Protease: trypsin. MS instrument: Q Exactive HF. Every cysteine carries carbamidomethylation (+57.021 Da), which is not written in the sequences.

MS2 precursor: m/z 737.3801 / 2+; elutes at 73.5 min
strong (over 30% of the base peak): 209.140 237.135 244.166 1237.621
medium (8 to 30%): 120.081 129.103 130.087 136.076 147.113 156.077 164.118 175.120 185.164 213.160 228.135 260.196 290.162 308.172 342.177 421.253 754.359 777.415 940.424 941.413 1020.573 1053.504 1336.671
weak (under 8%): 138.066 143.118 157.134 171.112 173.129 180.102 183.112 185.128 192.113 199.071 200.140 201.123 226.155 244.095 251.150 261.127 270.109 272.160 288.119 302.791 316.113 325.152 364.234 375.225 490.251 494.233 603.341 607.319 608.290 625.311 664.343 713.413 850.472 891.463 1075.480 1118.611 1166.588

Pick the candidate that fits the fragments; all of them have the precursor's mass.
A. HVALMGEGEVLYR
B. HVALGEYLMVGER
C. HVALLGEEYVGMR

Answer: C, HVALLGEEYVGMR.

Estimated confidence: 99%
Ions assigned: 209.14 a2, 237.14 b2, 1237.62 y11, 290.16 b3-H2O, 940.42 y8, 308.17 b3, 136.08 Y immonium, 1053.50 y9, 175.12 y1, 421.25 b4, 1336.67 y12, 754.36 y6, 625.31 y5, 1166.59 y10, 143.12 int VA-CO, 157.13 int AL-CO, 171.11 int VA, 185.13 int AL, 608.29 y5-NH3, 316.11 int GEE